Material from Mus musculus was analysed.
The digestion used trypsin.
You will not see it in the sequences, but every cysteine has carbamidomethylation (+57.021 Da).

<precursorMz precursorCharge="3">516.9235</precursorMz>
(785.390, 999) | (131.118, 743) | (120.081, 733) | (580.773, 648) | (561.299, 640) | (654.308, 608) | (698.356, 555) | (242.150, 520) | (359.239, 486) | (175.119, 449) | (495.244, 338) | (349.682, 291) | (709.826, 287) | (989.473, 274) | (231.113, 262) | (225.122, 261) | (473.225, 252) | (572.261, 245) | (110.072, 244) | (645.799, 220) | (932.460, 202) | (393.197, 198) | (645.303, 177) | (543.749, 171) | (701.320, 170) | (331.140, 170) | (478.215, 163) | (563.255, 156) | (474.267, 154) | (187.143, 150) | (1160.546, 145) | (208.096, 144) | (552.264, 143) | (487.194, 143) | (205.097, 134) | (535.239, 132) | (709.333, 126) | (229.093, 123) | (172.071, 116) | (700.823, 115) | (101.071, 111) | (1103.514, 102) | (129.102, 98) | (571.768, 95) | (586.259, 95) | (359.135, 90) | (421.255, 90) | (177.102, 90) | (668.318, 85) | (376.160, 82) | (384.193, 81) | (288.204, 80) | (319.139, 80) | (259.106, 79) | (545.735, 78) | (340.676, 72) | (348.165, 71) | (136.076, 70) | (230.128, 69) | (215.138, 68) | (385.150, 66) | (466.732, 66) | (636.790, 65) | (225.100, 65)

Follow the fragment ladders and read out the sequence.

The precursor ion at m/z 516.9235 carries charge 3+, so its neutral mass is 1547.749 Da.

y series read C-terminus first; origin at water plus a proton (19.018):
y1 175.119: +156.101 = R
y2 288.204: +113.085 = L/I
y3 359.239: +71.035 = A
y4 474.267: +115.028 = D
y5 561.299: +87.032 = S
y6 698.356: +137.057 = H
y7 785.390: +87.034 = S
y8 932.460: +147.070 = F
y9 989.473: +57.013 = G
y10 1103.514: +114.041 = N
y11 1160.546: +57.032 = G
Mass difference, last y ion to MH+: 388.21 = residues not identified by this step

Partial sequence: {388.21}GNGFSHSDALR. Any L could be I.

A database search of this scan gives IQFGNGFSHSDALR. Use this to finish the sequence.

Gap 388.21 -> IQF (388.211)
Its calculated mass is 1547.748 Da, and the precursor gives 1547.749.

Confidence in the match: 99%
What each peak is: y1 +R (175.119), y2 +L (288.204), y3 +A (359.239), y4 +D (474.267), y5 +S (561.299), y6 +H (698.356), y6^2 (349.682), y7 +S (785.390), y7^2 (393.197), y8 +F (932.460), y8^2 (466.732), y9 +G (989.473), y9^2 (495.244), y10 +N (1103.514), y10^2 (552.264), y11 +G (1160.546), y11^2 (580.773), y12^2 +F (654.308), b2 +IQ (242.150), y6-18^2 (340.676), y7-18^2 (384.193), y10-17^2 (543.749), y11-18^2 (571.768), y11-17^2 (572.261), y12-18^2 (645.303), y12-17^2 (645.799), y13-18^2 (709.333), y13-17^2 (709.826), b2-17 (225.122), GN internal (172.071), FG-28 internal (177.102), FG internal (205.097), SH internal (225.100), GNG internal (229.093), FGN internal (319.139), FGNG internal (376.160), Q immonium (101.071), H immonium (110.072), F immonium (120.081)